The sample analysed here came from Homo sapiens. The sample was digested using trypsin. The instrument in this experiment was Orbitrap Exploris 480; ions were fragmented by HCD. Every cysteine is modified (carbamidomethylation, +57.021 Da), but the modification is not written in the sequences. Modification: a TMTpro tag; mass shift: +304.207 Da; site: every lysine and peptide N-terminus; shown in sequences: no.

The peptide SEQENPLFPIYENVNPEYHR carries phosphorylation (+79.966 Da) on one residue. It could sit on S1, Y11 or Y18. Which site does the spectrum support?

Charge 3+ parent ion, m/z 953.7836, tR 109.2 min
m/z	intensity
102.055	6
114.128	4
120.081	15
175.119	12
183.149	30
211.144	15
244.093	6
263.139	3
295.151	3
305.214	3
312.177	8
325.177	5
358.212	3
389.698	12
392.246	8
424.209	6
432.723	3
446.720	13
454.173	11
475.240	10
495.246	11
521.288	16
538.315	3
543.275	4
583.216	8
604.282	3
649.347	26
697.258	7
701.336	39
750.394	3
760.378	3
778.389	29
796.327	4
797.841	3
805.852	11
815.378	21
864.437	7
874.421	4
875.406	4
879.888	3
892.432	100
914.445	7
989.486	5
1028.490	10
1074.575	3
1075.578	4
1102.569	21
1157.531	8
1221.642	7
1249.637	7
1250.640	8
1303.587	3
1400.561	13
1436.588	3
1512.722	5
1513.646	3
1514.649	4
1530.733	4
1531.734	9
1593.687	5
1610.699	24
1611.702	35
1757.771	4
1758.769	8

Modification at Y11 explains y3 at 475.240, y5 at 701.336 and y6 at 815.378; modification at Y18 does not. The ion evidence from b3 at 649.347, b4 at 778.389 and b5 at 892.432 matches a modified Y11 and not a modification on S1. The modification resides on Y11; written in full, SEQENPLFPIY[Phospho]ENVNPEYHR.

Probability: 99%
Peak identities: {"175.119": "y1", "312.177": "y2", "475.240": "y3", "604.282": "y4", "701.336": "y5", "815.378": "y6", "914.445": "y7", "1028.490": "y8", "1157.531": "y9", "1400.561": "y10", "1513.646": "y11", "1610.699": "y12", "805.852": "y12^2", "1757.771": "y13", "392.246": "b1", "521.288": "b2", "649.347": "b3", "778.389": "b4", "892.432": "b5", "989.486": "b6", "1102.569": "b7", "1249.637": "b8", "295.151": "y2-NH3", "760.378": "b4-H2O", "874.421": "b5-H2O", "875.406": "b5-NH3", "750.394": "a4", "864.437": "a5", "1074.575": "a7", "1221.642": "a8", "183.149": "internal PL-CO", "211.144": "internal PL", "244.093": "internal EN", "358.212": "internal PLF", "454.173": "internal PIY[Phospho]", "583.216": "internal PIY[Phospho]E", "697.258": "internal PIY[Phospho]EN", "796.327": "internal PIY[Phospho]ENV", "102.055": "imm E", "120.081": "imm F", "305.214": "intact tag", "1075.578": "a7+i", "1250.640": "b8+i", "1514.649": "y11+i", "1611.702": "y12+i"}